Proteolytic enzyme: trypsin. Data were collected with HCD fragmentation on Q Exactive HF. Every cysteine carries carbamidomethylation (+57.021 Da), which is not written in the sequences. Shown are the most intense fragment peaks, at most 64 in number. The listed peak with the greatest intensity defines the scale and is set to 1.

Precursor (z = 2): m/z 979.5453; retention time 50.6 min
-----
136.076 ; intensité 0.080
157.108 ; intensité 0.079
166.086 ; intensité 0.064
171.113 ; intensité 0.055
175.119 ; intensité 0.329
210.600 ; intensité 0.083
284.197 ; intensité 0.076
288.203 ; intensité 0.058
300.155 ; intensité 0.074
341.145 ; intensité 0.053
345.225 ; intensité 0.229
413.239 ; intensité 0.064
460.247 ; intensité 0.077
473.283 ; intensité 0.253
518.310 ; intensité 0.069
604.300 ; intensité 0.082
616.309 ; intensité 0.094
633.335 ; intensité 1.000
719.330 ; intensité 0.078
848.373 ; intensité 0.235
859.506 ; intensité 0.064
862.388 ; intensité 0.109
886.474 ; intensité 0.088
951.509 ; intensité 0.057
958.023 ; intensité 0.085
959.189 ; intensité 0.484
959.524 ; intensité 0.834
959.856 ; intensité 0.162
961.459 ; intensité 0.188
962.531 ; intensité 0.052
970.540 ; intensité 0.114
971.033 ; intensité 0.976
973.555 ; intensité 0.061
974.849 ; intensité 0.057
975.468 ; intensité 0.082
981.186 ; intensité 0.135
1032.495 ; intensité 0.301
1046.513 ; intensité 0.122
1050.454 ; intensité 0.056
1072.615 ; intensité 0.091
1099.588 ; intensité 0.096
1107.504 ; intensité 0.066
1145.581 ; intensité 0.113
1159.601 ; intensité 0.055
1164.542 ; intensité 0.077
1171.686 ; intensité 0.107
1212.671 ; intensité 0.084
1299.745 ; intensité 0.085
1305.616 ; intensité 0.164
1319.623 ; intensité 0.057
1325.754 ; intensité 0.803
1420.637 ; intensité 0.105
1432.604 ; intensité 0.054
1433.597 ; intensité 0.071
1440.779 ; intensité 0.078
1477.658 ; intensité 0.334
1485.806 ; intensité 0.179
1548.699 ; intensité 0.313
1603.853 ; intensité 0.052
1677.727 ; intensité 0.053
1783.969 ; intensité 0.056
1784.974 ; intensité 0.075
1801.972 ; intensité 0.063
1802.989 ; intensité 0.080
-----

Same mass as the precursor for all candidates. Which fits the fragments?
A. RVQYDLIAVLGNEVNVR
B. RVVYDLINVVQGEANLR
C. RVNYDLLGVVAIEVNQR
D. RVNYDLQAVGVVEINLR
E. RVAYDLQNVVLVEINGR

RVVYDLINVVQGEANLR (B). b and y ions that find a matching peak: 5 for A, 19 for B, 3 for C, 4 for D and 3 for E.

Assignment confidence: very high
Peak identities:
175.119	y1
288.203	y2
473.283	y4
886.474	y8
1099.588	y10
1212.671	y11
1325.754	y12
1440.779	y13
1603.853	y14
1801.972	y16
518.310	b4
633.335	b5
859.506	b7
973.555	b8
1072.615	b9
1171.686	b10
1299.745	b11
1485.806	b13
1783.969	b16
157.108	y1-H2O
616.309	b5-NH3
970.540	precursor-H2O^2
971.033	precursor-NH3^2
136.076	imm(Y)
1784.974	b16+i
1802.989	y16+i